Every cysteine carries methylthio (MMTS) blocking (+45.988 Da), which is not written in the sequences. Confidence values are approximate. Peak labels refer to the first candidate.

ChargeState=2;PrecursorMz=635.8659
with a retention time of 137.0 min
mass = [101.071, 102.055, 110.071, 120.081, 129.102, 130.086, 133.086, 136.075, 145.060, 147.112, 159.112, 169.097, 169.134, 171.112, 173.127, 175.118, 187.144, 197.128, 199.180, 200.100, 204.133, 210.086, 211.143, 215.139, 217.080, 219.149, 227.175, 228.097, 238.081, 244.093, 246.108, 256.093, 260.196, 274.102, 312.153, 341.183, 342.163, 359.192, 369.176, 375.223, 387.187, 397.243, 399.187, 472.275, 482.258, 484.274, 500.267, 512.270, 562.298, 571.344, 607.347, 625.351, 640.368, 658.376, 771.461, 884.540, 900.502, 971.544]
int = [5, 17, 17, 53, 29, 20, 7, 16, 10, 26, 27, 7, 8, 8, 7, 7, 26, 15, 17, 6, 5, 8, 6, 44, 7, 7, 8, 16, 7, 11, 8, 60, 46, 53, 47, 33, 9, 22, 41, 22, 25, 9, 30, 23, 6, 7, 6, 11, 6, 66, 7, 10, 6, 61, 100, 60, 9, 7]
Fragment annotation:
| m/z | ion |
|---|---|
| 129.102 | y1-H2O |
| 130.086 | y1-NH3 |
| 145.060 | a2 |
| 147.112 | y1 |
| 169.134 | int PV-CO |
| 187.144 | int TL-CO |
| 197.128 | int PV |
| 199.180 | int LI-CO |
| 215.139 | int TL |
| 227.175 | int LI |
| 246.108 | a3 |
| 256.093 | b3-H2O |
| 260.196 | y2 |
| 274.102 | b3 |
| 312.153 | int PVD |
| 359.192 | a4 |
| 369.176 | b4-H2O |
| 375.223 | y3 |
| 387.187 | b4 |
| 397.243 | int LSPV |
| 399.187 | int SPVD |
| 472.275 | a5 |
| 482.258 | b5-H2O |
| 500.267 | b5 |
| 571.344 | y5 |
| 640.368 | y6-H2O |
| 658.376 | y6 |
| 771.461 | y7 |
| 884.540 | y8 |
Possible sequences:
1. N[Deamidated]GTLILSPVDIK, probability 98%
Calculated mass: 1269.7180 Da
Precursor error: -0.6 ppm
Intensity explained: 72%
Protein's organism: Homo sapiens

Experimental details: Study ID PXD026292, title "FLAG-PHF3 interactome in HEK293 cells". In terms of species, the sample is from Homo sapiens. Sample conditions: strain: HEK293T; material: cells (anti-FLAG immunoprecipitate); treatment: empty vector control; time: 48 h after transfection; extract: glycine eluate, trypsin digest. Enzyme: trypsin. Instrument: Q Exactive; fragmentation: HCD.